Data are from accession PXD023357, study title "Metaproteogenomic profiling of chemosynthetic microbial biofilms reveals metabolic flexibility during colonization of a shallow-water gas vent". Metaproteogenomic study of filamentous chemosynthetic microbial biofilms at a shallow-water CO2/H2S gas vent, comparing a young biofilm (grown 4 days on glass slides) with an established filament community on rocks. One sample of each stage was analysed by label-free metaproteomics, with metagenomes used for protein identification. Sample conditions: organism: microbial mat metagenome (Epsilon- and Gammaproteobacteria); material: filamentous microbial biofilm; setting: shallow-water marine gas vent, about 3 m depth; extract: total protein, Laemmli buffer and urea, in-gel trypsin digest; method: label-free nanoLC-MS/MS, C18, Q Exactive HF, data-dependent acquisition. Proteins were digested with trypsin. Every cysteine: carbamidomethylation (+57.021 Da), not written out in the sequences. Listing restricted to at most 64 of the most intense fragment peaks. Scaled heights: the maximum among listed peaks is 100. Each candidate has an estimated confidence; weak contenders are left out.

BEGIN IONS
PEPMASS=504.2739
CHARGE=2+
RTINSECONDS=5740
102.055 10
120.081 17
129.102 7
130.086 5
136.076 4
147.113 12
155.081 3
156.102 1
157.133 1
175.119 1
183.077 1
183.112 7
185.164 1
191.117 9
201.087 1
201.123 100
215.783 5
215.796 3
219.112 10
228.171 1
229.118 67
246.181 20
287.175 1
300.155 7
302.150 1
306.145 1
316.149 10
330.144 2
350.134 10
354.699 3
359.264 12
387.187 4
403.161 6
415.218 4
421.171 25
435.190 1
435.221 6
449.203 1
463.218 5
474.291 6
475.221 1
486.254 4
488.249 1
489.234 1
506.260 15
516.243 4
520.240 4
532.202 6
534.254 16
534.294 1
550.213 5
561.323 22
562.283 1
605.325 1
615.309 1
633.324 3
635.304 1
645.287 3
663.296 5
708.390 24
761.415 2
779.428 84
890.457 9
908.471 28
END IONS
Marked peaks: 147.11 y1 | 246.18 y2 | 359.26 y3 | 474.29 y4 | 561.32 y5 | 708.39 y6 | 354.70 y6++ | 779.43 y7 | 908.47 y8 | 229.12 b2 | 300.16 b3 | 534.25 b5 | 129.10 y1-H2O | 130.09 y1-NH3 | 228.17 y2-H2O | 761.42 y7-H2O | 890.46 y8-H2O | 516.24 b5-H2O | 201.12 a2 | 506.26 a5 | 183.08 int. EA-H2O | 191.12 int. AF-CO | 201.09 int. EA | 219.11 int. AF | 306.15 int. AFS | 316.15 int. SDI | 350.13 int. FSD | 415.22 int. SDIV | 421.17 int. AFSD | 435.19 int. EAFS | 463.22 int. FSDI | 102.06 immonium E | 120.08 immonium F
Peptide call: VEAFSDIVK
Match confidence: 0.99
Could also be: nothing close
Precursor mass error: -0.3 ppm
Explained intensity: 86%
Neutral mass: 1006.533 Da